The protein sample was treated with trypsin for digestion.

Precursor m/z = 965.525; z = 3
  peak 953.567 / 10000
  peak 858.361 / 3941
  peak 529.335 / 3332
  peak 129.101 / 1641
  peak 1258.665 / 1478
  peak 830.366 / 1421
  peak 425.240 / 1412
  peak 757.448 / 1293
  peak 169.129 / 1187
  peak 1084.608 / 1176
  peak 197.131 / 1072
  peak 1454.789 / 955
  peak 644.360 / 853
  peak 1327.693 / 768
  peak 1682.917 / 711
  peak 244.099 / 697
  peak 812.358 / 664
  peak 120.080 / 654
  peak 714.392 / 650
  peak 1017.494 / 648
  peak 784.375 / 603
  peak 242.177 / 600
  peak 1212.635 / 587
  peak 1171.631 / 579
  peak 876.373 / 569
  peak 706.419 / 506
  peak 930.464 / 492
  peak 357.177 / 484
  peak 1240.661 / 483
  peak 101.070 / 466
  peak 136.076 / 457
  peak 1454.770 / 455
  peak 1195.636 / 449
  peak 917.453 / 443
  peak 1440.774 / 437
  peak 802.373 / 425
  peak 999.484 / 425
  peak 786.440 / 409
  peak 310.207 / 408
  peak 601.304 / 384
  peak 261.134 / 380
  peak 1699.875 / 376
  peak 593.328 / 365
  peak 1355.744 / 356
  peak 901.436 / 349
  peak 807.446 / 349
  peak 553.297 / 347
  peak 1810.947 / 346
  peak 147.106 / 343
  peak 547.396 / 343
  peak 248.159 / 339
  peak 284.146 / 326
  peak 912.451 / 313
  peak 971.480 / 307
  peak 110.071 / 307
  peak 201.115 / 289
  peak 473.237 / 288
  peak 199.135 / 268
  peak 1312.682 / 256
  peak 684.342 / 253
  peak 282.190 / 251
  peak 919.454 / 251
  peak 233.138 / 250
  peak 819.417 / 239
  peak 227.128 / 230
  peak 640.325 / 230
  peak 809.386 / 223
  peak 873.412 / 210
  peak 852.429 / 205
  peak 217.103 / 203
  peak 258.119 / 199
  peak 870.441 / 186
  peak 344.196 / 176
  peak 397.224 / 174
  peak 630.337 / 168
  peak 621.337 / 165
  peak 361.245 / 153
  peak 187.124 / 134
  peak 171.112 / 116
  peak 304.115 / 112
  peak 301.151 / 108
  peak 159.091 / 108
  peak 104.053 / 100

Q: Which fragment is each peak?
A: 248.159 y2, 361.245 y3, 529.335 y5, 644.360 y6, 757.448 y7, 953.567 y9, 1084.608 y10, 1327.693 y12, 1440.774 y13, 1171.631 b10, 1258.665 b11, 1355.744 b12, 1454.789 b13, 1682.917 b15, 1810.947 b16, 129.101 y1-H2O, 1195.636 y11-NH3, 1240.661 b11-H2O, 304.115 int(SES), 344.196 int(PVF), 357.177 int(LDQ), 425.240 int(PVLD), 473.237 int(PVFE), 553.297 int(PVLDQ), 593.328 int(PVIDPA), 684.342 int(PVLDQM), 101.070 immonium Q, 104.053 immonium M, 120.080 immonium F

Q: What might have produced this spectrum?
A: LKPVFEQLSESPVLDQMPVIDPALTK
ID confidence: very strong, 99%